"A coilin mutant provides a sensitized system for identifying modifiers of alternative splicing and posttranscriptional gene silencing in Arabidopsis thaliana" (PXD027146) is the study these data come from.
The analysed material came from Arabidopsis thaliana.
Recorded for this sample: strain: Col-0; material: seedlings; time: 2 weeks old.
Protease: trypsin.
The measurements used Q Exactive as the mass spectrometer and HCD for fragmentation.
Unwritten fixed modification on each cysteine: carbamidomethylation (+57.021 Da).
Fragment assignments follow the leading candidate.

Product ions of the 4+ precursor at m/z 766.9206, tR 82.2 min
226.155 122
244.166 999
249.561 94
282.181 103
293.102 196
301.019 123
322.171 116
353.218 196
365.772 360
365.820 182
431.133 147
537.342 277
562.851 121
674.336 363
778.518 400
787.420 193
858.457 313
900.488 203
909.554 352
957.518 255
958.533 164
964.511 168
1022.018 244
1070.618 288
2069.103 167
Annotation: 244.166 y2; 674.336 y6; 787.420 y7; 858.457 y8; 957.518 y9; 1070.618 y10; 964.511 y17^2; 1022.018 y18^2; 778.518 b8; 909.554 b9; 226.155 y2-H2O; 282.181 internal PLA; 353.218 internal PLAA; 537.342 internal PLAALA
Best hit: IKPLAALAMIDEGELDWKIVAISLDDPK - 0.90
Modified residues: none
Share of listed intensity explained: 70%
Cleavages seen: 10 of 27
Neutral mass: 3063.653 Da